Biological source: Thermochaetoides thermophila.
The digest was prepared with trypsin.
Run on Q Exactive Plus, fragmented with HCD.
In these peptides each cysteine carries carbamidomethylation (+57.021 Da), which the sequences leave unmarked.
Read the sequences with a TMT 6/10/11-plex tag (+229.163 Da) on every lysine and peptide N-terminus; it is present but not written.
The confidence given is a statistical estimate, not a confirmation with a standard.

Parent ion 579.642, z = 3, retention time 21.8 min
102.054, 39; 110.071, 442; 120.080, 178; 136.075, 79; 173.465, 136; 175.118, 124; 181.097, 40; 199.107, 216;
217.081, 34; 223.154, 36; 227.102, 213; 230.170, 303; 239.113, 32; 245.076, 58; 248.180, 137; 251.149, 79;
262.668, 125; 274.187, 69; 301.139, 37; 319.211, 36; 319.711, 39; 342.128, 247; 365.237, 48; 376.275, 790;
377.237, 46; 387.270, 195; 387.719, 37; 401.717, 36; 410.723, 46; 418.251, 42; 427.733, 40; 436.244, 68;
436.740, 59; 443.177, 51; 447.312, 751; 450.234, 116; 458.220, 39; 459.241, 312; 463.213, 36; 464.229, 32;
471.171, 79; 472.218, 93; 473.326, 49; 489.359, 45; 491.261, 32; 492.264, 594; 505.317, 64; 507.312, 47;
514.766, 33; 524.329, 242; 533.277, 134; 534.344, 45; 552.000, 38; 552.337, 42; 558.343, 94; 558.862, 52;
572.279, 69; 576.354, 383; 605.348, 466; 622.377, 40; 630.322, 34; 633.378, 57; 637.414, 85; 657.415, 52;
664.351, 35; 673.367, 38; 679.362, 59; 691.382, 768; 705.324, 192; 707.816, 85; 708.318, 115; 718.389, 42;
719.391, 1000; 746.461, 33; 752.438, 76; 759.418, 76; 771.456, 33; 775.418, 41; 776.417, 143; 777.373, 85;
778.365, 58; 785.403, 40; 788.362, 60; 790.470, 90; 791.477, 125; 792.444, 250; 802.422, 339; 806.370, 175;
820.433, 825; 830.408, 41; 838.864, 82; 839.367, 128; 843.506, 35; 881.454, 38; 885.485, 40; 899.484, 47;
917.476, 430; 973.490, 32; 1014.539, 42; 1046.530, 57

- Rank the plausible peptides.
  FDINTPEDEAK
Probability correct: 0.99
Close rivals: n/a

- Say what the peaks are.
  E immonium = 102.054, F immonium = 120.080, TP-18 internal = 181.097, TP internal = 199.107, ED-28 internal = 217.081, PE internal = 227.102, tag ion = 230.170, ED internal = 245.076, PED internal = 342.128, y_1 = 376.275, b_1 = 377.237, TPED internal = 443.177, y_2 = 447.312, y_6-18^2+ = 450.234, y_6^2+ = 459.241, PEDE internal = 471.171, b_2 = 492.264, y_3-18 = 558.343, y_3 = 576.354, b_3 = 605.348, y_4-18 = 673.367, y_4 = 691.382, b_4 = 719.391, a_5 = 792.444, b_5-18 = 802.422, b_5 = 820.433, b_6-18 = 899.484, b_7 = 1046.530

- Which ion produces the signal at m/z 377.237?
  That's b_1 at m/z 377.237, in other words the first residue (F), charge 1+.

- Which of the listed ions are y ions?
  y1, y2, y3, y4 and y6.